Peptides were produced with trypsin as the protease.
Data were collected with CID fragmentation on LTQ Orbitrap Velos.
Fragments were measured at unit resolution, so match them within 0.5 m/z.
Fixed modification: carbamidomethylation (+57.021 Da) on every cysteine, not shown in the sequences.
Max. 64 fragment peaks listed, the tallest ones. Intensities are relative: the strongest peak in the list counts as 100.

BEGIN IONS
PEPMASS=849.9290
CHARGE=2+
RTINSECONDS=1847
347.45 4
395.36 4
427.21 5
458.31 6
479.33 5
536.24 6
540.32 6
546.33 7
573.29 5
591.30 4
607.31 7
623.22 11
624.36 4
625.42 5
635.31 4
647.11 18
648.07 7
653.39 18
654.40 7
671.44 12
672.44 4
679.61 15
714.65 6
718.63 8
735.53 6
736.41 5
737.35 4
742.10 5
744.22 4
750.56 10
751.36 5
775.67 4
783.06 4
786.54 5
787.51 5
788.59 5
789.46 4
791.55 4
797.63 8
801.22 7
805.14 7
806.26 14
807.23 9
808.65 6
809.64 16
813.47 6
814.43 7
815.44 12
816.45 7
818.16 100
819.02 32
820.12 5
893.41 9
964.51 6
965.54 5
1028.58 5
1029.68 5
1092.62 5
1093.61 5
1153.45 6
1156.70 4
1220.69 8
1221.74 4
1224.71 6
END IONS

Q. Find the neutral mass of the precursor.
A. 1697.843 Da, the result of (m/z minus 1.00728) times 2.

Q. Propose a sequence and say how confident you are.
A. AQAAHQQASM(+15.99)LAQSLK, probability 99%

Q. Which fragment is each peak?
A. 679.61 = y12(2+), 806.26 = b8 or y7, 750.56 = y14(2+), 893.41 = y8 or b9, 1220.69 = y11, 607.31 = b6, 546.33 = y5, 1153.45 = b11, 735.53 = b7, 964.51 = y9, 1224.71 = b12, 458.31 = y4-NH3, 479.33 = b5, 1092.62 = y10, 1221.74 = y11 isotope

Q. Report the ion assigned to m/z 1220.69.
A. The signal at m/z 1220.69 corresponds to y11, namely the last 11 residues (QQASMLAQSLK), charge 1+.